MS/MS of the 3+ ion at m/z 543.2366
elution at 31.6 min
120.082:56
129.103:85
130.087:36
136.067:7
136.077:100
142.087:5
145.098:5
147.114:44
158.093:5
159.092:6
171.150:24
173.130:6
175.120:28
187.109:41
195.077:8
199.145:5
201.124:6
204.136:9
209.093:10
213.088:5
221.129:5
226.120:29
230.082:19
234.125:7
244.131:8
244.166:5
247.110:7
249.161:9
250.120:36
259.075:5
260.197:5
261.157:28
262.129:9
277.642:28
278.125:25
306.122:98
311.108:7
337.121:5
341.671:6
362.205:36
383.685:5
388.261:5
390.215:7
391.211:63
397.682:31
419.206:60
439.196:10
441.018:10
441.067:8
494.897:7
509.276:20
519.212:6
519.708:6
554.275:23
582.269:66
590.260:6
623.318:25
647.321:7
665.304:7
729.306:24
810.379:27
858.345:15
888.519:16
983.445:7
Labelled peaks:
y1+ +K: 147.11
y2+ +N: 261.16
y3+ +T: 362.21
y4+ +F: 509.28
y5+ +N: 623.32
b3+ +[Gln->pyro-Glu]-QGH: 306.12
b4+ +I: 419.21
b5+ +Y: 582.27
b6+ +M[Oxidation]: 729.31
b7+ +E: 858.35
y1-H2O+: 129.10
y1-NH3+: 130.09
y2-NH3+: 244.13
b6-CH4SO+: 665.30
a3+: 278.13
a4+: 391.21
a5+: 554.28
internal-YM[Oxidation]: 311.11
Imm-F: 120.08
Imm-Y: 136.08
Sequence: [Gln->pyro-Glu]-QGHIYM[Oxidation]EM[Oxidation]NFTNK
Conf.: very strong, 99%
PTMs: cyclisation to pyroglutamate on the N-terminus, oxidation on M6 and oxidation on M8
Formula: C70H102N18O23S2
Intensity explained: 62%
Protein: AP-2 complex subunit beta (AP2B1, P63010)
Species: Homo sapiens
Precursor neutral mass: 1626.688 Da
Order not shown by the fragments: Q1-H3

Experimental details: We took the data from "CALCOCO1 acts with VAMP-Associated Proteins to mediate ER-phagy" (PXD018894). The sample was prepared from Homo sapiens. Sample conditions: strain: Flp-In T-REx HEK293; material: cell lysate; genotype: stable expression of EGFP-CALCOCO1; treatment: bait: EGFP-CALCOCO1; extract: GFP immunoprecipitate. The protein sample was treated with trypsin for digestion. The measurements used Q Exactive as the mass spectrometer and HCD for fragmentation.